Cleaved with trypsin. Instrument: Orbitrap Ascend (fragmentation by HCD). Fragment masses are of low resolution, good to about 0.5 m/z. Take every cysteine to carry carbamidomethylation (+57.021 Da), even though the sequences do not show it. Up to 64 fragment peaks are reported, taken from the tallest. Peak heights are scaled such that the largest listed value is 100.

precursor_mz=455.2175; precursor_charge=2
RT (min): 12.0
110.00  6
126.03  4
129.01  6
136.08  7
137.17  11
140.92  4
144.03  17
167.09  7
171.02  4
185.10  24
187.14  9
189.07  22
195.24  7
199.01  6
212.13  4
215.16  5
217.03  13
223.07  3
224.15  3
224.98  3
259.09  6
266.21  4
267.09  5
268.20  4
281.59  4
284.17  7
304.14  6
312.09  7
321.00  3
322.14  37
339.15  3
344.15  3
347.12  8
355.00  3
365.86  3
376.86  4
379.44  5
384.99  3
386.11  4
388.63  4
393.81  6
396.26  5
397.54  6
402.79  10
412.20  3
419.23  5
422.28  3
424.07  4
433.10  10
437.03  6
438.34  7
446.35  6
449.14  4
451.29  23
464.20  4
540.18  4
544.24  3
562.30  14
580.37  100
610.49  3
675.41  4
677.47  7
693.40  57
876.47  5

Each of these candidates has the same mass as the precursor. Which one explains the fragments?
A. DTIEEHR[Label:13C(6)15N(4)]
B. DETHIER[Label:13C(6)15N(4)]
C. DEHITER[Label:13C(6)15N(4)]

It is A, DTIEEHR[Label:13C(6)15N(4)]. Matched b and y ions stand at 8 for A, 2 for B and 2 for C.

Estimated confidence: confident
Annotated peaks:
mz,ion
185.10,y(1) +R[Label:13C(6)15N(4)]
322.14,y(2) +H
451.29,y(3) +E
580.37,y(4) +E
693.40,y(5) +I
347.12,y(5)(2+)
217.03,b(2) +DT
167.09,y(1)-H2O
304.14,y(2)-H2O
433.10,y(3)-H2O
562.30,y(4)-H2O
675.41,y(5)-H2O
199.01,b(2)-H2O
312.09,b(3)-H2O
189.07,a(2)
110.00,imm. H